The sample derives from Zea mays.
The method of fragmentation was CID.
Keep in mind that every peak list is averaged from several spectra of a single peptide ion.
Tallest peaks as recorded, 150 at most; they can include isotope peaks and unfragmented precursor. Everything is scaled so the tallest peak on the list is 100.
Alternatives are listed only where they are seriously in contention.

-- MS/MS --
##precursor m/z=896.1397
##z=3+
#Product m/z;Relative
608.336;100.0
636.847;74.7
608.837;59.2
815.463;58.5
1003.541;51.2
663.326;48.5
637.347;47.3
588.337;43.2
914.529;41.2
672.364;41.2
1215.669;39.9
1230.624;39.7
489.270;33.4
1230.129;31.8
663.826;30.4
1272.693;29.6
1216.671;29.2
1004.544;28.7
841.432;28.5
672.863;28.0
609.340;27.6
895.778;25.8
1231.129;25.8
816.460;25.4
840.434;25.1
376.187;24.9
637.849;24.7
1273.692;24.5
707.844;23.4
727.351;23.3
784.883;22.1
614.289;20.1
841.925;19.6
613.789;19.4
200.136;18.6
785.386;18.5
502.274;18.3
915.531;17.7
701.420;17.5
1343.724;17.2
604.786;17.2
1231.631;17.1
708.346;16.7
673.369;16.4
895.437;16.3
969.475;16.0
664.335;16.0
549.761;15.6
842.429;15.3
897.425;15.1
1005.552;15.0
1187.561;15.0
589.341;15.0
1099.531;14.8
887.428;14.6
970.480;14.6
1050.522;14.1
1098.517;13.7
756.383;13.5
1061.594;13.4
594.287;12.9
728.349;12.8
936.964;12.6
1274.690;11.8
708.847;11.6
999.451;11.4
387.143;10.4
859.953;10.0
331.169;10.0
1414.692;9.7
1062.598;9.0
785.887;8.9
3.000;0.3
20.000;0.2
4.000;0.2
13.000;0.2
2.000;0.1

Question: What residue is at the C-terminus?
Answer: Arginine (R)

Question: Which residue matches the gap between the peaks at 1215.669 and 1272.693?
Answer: Measured gap 57.024 versus residue mass 57.021: a match to glycine (G).

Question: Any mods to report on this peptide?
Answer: Negative.

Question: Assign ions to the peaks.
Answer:
ion	m/z
y11++	608.336
y12++	636.847
y11++ isotope	608.837
y7+	815.463
y12++ isotope	637.347
y5+	588.337
y8+	914.529
y13++	672.364
y11+	1215.669
y24++ isotope	1230.624
y4+	489.270
y24++	1230.129
y12+	1272.693
y11+ isotope	1216.671
y13++ isotope	672.863
y11++ 2nd isotope	609.340
y24++ 2nd isotope	1231.129
y7+ isotope	816.460
b8+	840.434
y3+	376.187
y12++ 2nd isotope	637.849
y12+ isotope	1273.692
b7+	727.351
a2+	200.136
y8+ isotope	915.531
y6+	701.420
y13+	1343.724
y24++ 3rd isotope	1231.631
y13++ 2nd isotope	673.369
b9+	969.475
y5+ isotope	589.341
b9+ isotope	970.480
y9+	1061.594
b7+ isotope	728.349
y12+ 2nd isotope	1274.690
PSSD internal	387.143
b14+	1414.692
y9+ isotope	1062.598

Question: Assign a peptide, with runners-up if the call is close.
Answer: NLPSSDIIESTSVAGPGFVNIVLSNR [0.99]